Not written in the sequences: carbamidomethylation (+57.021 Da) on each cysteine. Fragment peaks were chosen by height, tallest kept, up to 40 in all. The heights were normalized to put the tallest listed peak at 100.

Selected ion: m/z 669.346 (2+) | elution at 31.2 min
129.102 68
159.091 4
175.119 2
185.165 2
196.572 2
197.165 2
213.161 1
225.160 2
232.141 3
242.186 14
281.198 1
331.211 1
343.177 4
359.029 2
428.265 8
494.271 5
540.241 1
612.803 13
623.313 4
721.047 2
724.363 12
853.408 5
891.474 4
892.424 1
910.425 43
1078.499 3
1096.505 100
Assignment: LKWGETEYVGR
Conf.: confident, 99%
Monoisotopic mass: 1336.6776 Da; Intensity explained: 72%; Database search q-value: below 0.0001; From protein: Sm protein F (SMACR_02352, A0A8S8ZX96); Position in protein: 24-34
Fragment matches: 159.091: imm W; 175.119: y1; 225.160: b2-17; 232.141: y2; 242.186: b2; 331.211: y3; 428.265: b3; 494.271: y4; 540.241: y9-17^2; 612.803: y10^2; 623.313: y5; 724.363: y6; 853.408: y7; 892.424: y8-18; 910.425: y8; 1078.499: y9-18; 1096.505: y9

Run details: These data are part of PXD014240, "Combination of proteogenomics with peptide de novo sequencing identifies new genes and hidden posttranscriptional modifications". The sample analysed here came from Sordaria macrospora. Protease for the digest: trypsin.